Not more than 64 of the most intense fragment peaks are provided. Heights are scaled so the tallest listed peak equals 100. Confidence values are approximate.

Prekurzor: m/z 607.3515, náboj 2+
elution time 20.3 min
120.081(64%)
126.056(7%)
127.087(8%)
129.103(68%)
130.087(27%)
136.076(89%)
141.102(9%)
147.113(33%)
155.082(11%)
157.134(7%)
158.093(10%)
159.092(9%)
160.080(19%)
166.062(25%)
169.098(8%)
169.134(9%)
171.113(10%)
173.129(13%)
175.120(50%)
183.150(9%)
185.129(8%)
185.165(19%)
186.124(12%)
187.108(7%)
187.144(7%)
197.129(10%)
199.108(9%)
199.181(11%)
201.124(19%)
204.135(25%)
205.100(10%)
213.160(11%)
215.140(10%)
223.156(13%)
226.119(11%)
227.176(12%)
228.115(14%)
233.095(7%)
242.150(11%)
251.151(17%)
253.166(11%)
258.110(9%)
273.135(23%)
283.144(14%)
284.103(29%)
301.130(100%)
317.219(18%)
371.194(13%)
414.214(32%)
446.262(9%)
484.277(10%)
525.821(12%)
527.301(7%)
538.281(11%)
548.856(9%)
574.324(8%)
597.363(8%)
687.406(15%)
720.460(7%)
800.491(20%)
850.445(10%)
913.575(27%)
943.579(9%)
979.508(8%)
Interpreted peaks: 129.103 (y1-H2O) | 130.087 (y1-NH3) | 136.076 (Y immonium) | 147.113 (y1) | 186.124 (y2-H2O) | 187.108 (y2-NH3) | 204.135 (y2) | 273.135 (a2) | 301.130 (b2) | 317.219 (y3) | 371.194 (internal-LQE) | 414.214 (b3) | 446.262 (y4) | 484.277 (internal-LLQE) | 525.821 (y9++) | 527.301 (b4) | 574.324 (y5) | 687.406 (y6) | 800.491 (y7) | 913.575 (y8)
Peptide call: YHLLLQELGK (confidence 99%)
Modifications: none
Calculated mass: 1212.6867 Da
Precursor mass error: +1.5 ppm
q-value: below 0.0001
Residues the ladder does not order: none

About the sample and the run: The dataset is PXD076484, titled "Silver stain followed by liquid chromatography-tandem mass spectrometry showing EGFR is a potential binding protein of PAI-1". Sampled organism(s): Homo sapiens. The sample: strain: Panc-1; material: pancreatic ductal adenocarcinoma cells; treatment: pull-down with bait Flag-PAI-1; extract: anti-Flag immunoprecipitate. Protease for the digest: trypsin. Note that the data were acquired on Q Exactive Plus with HCD fragmentation.